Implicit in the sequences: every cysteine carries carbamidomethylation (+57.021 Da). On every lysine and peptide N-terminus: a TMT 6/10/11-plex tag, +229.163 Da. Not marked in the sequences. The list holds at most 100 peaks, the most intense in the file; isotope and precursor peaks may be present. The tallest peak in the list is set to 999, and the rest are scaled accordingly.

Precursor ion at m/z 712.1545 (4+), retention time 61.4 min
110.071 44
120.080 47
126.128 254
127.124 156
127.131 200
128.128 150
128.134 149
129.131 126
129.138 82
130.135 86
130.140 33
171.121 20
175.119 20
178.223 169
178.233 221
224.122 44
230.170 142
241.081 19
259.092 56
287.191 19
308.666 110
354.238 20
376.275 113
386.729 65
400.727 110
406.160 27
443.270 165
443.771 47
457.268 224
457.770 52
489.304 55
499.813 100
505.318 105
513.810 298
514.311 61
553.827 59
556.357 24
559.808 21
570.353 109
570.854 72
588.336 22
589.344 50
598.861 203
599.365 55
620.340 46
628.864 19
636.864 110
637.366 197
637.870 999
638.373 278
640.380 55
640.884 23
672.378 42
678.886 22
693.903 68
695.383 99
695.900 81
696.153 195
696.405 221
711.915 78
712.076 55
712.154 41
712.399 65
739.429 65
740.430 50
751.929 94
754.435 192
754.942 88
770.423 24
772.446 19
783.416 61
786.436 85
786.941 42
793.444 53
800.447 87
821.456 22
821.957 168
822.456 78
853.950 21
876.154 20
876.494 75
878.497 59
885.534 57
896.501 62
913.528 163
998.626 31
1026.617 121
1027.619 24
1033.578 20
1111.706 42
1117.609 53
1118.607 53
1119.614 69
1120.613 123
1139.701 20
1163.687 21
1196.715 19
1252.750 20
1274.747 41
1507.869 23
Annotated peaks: 376.28 [y1]; 505.32 [y2]; 620.34 [y3]; 489.30 [y4++]; 553.83 [y5++]; 589.34 [y6++]; 1274.75 [y7]; 637.87 [y7++]; 695.38 [y8++]; 751.93 [y9++]; 853.95 [y11++]; 308.67 [b3++]; 800.45 [b5]; 400.73 [b5++]; 913.53 [b6]; 457.27 [b6++]; 1026.62 [b7]; 513.81 [b7++]; 1139.70 [b8]; 570.35 [b8++]; 1196.72 [b9]; 598.86 [b9++]; 672.38 [b10++]; 786.44 [b12++]; 628.86 [y7-H2O++]; 821.96 [y11-CH4SO++]; 783.42 [b5-NH3]; 896.50 [b6-NH3]; 1507.87 [b12-CH4SO]; 588.34 [a3]; 772.45 [a5]; 885.53 [a6]; 1111.71 [a8]; 696.15 [parent-CH4SO++++]; 712.15 [parent++++]; 770.42 [PAEKD internal]; 230.17 [whole tag]; 126.13 [reporter]; 127.12 [reporter]; 127.13 [reporter]; 128.13 [reporter]; 128.13 [reporter]; 129.13 [reporter]; 129.14 [reporter]; 130.14 [reporter]; 130.14 [reporter]; 457.77 [b6++ 13C]; 514.31 [b7++ 13C]; 570.85 [b8++ 13C]; 599.37 [b9++ 13C]; 638.37 [y7++ 13C]; 696.41 [parent-CH4SO++++ 13C]; 712.40 [parent++++ 13C]; 786.94 [b12++ 13C]; 822.46 [y11-CH4SO++ 13C]; 1027.62 [b7 13C]
Candidate: DRDLAILLGM[+15.9949]LDPAEKDEK
Probability: 99%
Mods: oxidation on M10; Molecular formula: C116[13C]12H216N27[15N]3O39S; Calculated monoisotopic mass: 2844.5875 Da; Cleavages seen: 15 of 18; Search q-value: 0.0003; Organism: Rattus norvegicus; Observed mass: 2844.589 Da

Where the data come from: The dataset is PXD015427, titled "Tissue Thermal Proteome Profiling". The material is from Rattus norvegicus. Peptides were produced with trypsin as the protease. MS/MS on Q Exactive, fragmentation by HCD.